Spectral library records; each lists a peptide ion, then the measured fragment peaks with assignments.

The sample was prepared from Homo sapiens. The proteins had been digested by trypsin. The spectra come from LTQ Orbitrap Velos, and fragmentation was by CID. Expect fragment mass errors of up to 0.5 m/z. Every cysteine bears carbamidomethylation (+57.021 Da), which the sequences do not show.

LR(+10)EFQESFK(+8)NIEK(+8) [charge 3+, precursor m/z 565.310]
342.85 : 16% / 397.45 : 15% / 425.29 : 18% / 441.38 : 25% "y7^2" / 443.37 : 13% / 447.87 : 18%
450.00 : 12% / 465.40 : 15% / 468.27 : 11% / 483.10 : 11% / 485.01 : 19% / 489.42 : 13%
492.36 : 11% / 493.22 : 12% "y4-H2O" / 501.36 : 12% / 510.41 : 12% / 511.21 : 36% "y4" / 512.14 : 17%
513.11 : 15% / 514.95 : 12% / 520.28 : 21% / 521.33 : 15% / 524.15 : 14% "b8^2" / 525.88 : 13%
526.82 : 19% / 528.36 : 24% / 529.22 : 23% / 530.23 : 57% / 531.07 : 12% / 532.38 : 15%
533.52 : 12% / 538.04 : 24% / 538.73 : 27% / 573.26 : 20% / 583.27 : 12% / 584.41 : 25%
593.11 : 16% / 597.23 : 12% / 611.13 : 13% / 631.43 : 16% / 632.33 : 11% / 634.25 : 11%
640.58 : 60% / 641.53 : 39% / 642.43 : 38% / 647.41 : 38% "y5" / 648.45 : 17% "y5 iso1" / 649.52 : 53% "b10^2"
650.61 : 18% / 655.52 : 11% / 657.33 : 22% / 665.60 : 12% / 666.56 : 12% / 671.89 : 52%
672.92 : 16% / 680.55 : 14% / 684.29 : 50% "b5" / 685.42 : 19% "b5 iso1" / 690.52 : 12% / 691.24 : 28%
692.09 : 20% / 697.16 : 11% / 698.11 : 42% / 699.12 : 26% / 700.01 : 16% / 701.72 : 11%
705.57 : 33% "b11^2" / 706.41 : 14% / 707.60 : 12% / 708.41 : 19% / 709.39 : 19% / 718.42 : 28%
719.69 : 11% / 727.00 : 79% / 734.07 : 100% / 747.61 : 26% / 748.58 : 21% / 761.58 : 23%
764.58 : 11% / 769.49 : 14% / 770.53 : 28% "b12^2" / 773.48 : 11% / 779.76 : 25% / 784.16 : 18%
785.45 : 15% / 791.33 : 16% / 791.97 : 12% / 794.35 : 37% "y6" / 813.34 : 48% "b6" / 814.37 : 14% "b6 iso1"
846.34 : 16% / 849.02 : 13% / 852.48 : 13% / 868.76 : 15% / 881.26 : 28% / 882.38 : 11%
900.47 : 13% "b7" / 939.34 : 11% / 1047.48 : 27% "b8" / 1048.40 : 15% "b8 iso1"
Confidence: high, 99%

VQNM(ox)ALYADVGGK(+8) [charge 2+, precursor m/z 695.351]
228.16 : 6% "b2" / 254.06 : 18% / 254.99 : 5% / 262.14 : 8% / 269.12 : 8% "y3" / 367.19 : 25%
368.26 : 16% / 373.27 : 6% / 385.23 : 7% / 415.34 : 6% / 444.13 : 10% / 446.21 : 7%
483.26 : 16% "y5" / 484.39 : 8% / 489.09 : 9% "b4" / 493.37 : 10% / 511.35 : 7% / 524.92 : 6%
529.48 : 5% / 541.46 : 9% / 545.06 : 8% / 546.42 : 7% / 554.18 : 29% "y6" / 555.29 : 10% "y6 iso1"
557.07 : 9% / 558.58 : 10% / 560.32 : 8% / 564.88 : 9% / 565.98 : 8% / 569.80 : 6%
574.12 : 11% / 575.21 : 7% / 577.45 : 9% / 581.63 : 17% "y11^2" / 582.39 : 9% / 592.24 : 7%
593.44 : 6% / 596.30 : 8% / 597.18 : 7% / 600.30 : 5% / 602.36 : 8% / 606.56 : 7%
611.57 : 5% / 614.33 : 8% / 622.17 : 5% / 625.49 : 5% / 627.50 : 6% / 631.26 : 8%
636.91 : 26% "y12-H2O^2" / 638.06 : 5% / 640.95 : 8% / 642.60 : 7% / 645.56 : 13% / 646.47 : 6%
649.77 : 7% / 650.88 : 12% / 651.90 : 8% / 655.34 : 8% / 656.26 : 12% "b6-NH3" / 658.90 : 11%
660.03 : 11% / 661.06 : 11% / 662.42 : 15% / 663.24 : 33% / 664.12 : 24% / 665.32 : 9%
667.09 : 8% / 668.42 : 16% / 711.12 : 5% / 713.25 : 7% / 717.29 : 100% "y7" / 718.32 : 25% "y7 iso1"
720.29 : 6% / 723.30 : 8% / 776.18 : 7% / 787.14 : 5% / 804.38 : 6% / 828.61 : 7%
830.37 : 49% "y8" / 831.32 : 18% "y8 iso1" / 836.27 : 8% "b7" / 839.43 : 6% / 840.94 : 8% / 891.39 : 7%
901.37 : 52% "y9" / 902.42 : 21% "y9 iso1" / 920.31 : 5% / 922.19 : 5% / 927.67 : 5% / 929.39 : 6%
987.38 : 8% / 1022.37 : 8% "b9" / 1048.41 : 12% "y10" / 1049.62 : 7% / 1121.60 : 7% / 1133.60 : 6%
1161.43 : 6% "b11-NH3" / 1162.40 : 68% "y11" / 1163.47 : 30% "y11 iso1" / 1301.61 : 10%
Confidence: high, 99%

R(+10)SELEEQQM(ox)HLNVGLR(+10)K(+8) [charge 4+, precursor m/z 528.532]
185.04 : 8% / 240.26 : 8% / 241.12 : 11% / 272.10 : 10% / 368.24 : 11% / 369.20 : 9%
383.26 : 38% "b3" / 384.17 : 11% "b3 iso1" / 393.18 : 13% / 396.12 : 9% / 397.33 : 10% / 400.20 : 8%
404.45 : 11% / 410.62 : 42% "y10^3" / 411.28 : 9% / 412.26 : 9% / 418.36 : 13% / 426.43 : 13%
427.54 : 8% / 434.29 : 16% "y3" / 435.71 : 11% / 438.26 : 11% / 441.80 : 17% / 447.45 : 31%
454.22 : 9% / 455.14 : 10% / 458.54 : 9% / 466.06 : 9% / 467.31 : 10% / 470.05 : 8%
473.23 : 10% / 475.21 : 9% / 476.34 : 15% / 477.84 : 17% "y8^2" / 481.33 : 8% / 482.18 : 24%
483.11 : 12% / 484.35 : 36% / 485.24 : 15% / 486.44 : 10% / 489.58 : 20% / 490.36 : 37%
491.29 : 47% "y4" / 492.30 : 22% / 493.16 : 100% / 494.14 : 11% / 495.23 : 15% / 496.22 : 77% "b4"
497.09 : 18% "b4 iso1" / 499.15 : 15% / 500.36 : 21% / 501.51 : 28% / 502.33 : 16% / 551.38 : 33% "y9^2"
565.68 : 8% / 574.59 : 14% / 581.35 : 18% / 582.34 : 12% / 583.45 : 19% / 590.39 : 11% "y5"
597.52 : 14% / 598.51 : 10% / 606.56 : 39% / 607.25 : 26% "b5-H2O" / 615.35 : 47% "y10^2" / 623.54 : 9%
624.35 : 13% / 625.30 : 68% "b5" / 626.34 : 17% "b5 iso1" / 627.41 : 10% / 638.51 : 14% / 639.38 : 8%
643.33 : 50% / 644.30 : 12% / 647.55 : 12% / 652.43 : 36% / 653.45 : 22% / 654.48 : 10%
660.31 : 24% / 661.44 : 14% / 662.56 : 16% / 670.11 : 26% / 670.97 : 38% / 671.94 : 11%
679.55 : 25% "y11^2" / 704.30 : 15% "b11^2 or y6" / 711.54 : 15% / 726.47 : 19% / 735.50 : 18% / 742.75 : 8%
743.81 : 24% "y12^2" / 744.56 : 12% / 754.27 : 27% "b6" / 761.46 : 19% "b12^2" / 765.50 : 9% / 766.42 : 13%
790.74 : 17% / 795.49 : 8% / 819.69 : 10% / 829.47 : 12%
Confidence: high, 99%